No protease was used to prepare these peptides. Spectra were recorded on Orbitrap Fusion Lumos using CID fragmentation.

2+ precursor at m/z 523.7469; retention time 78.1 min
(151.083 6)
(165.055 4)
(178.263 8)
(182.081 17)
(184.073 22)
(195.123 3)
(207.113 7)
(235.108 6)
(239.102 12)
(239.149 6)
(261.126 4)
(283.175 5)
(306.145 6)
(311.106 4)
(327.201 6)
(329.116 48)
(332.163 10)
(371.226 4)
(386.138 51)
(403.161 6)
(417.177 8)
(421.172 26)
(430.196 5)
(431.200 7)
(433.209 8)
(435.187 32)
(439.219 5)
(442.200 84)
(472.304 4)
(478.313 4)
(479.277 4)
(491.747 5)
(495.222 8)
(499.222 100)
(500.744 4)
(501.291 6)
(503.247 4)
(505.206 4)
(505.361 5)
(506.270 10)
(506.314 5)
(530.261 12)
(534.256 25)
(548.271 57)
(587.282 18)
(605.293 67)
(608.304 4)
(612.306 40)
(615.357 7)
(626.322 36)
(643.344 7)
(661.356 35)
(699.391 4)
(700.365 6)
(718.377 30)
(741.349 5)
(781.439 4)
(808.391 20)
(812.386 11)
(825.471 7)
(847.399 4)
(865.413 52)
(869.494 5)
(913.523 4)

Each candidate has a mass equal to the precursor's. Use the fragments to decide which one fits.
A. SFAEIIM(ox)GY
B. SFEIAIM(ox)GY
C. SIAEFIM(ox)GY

Result: A, SFAEIIM(ox)GY.

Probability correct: 0.99
Labelled peaks: y1+ at 182.081; a2+ at 207.113; b2+ at 235.108; y2+ at 239.102; int IM(ox) at 261.126; b3+ at 306.145; y3+ at 386.138; b4-H2O+ at 417.177; b4+ at 435.187; parent-CH4SO++ at 491.747; y4+ at 499.222; b5-H2O+ at 530.261; b5+ at 548.271; y5+ at 612.306; b6-H2O+ at 643.344; b6+ at 661.356; y6+ at 741.349; b7+ at 808.391; y7+ at 812.386; b8-H2O+ at 847.399; b8+ at 865.413